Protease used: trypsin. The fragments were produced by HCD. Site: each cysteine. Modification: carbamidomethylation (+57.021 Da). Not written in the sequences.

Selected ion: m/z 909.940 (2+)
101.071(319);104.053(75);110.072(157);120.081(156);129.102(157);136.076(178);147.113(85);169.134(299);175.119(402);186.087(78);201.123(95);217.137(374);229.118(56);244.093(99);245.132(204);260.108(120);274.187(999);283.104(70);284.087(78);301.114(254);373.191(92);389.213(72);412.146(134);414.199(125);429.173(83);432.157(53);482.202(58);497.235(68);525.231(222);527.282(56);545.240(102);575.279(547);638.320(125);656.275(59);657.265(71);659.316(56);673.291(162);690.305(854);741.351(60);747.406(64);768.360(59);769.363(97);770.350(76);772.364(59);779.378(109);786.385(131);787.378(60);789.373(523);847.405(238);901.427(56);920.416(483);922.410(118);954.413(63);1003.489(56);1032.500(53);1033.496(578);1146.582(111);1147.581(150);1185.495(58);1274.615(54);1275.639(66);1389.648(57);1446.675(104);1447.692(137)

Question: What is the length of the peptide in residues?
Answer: 16 residues in total.

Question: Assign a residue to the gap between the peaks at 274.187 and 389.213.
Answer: The distance between the peaks is 115.026, which fits the residue mass of aspartate (D), 115.027.

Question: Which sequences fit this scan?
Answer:
  LMQGDQILMVN[+0.9840]GEDVR (99%)

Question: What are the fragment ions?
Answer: 175.119 y1; 274.187 y2; 389.213 y3; 575.279 y5; 690.305 y6; 789.373 y7; 920.416 y8; 1033.496 y9; 1146.582 y10; 1446.675 y13; 245.132 b2; 373.191 b3; 545.240 b5; 673.291 b6; 786.385 b7; 656.275 b6-NH3; 769.363 b7-NH3; 217.137 a2; 901.427 p-NH3(2+); 186.087 QG internal; 244.093 DQ internal; 260.108 MQ internal; 301.114 QGD internal; 414.199 GDQI internal; 429.173 QGDQ internal; 432.157 MQGD internal; 101.071 imm(Q); 104.053 imm(M); 1147.581 y10 M+1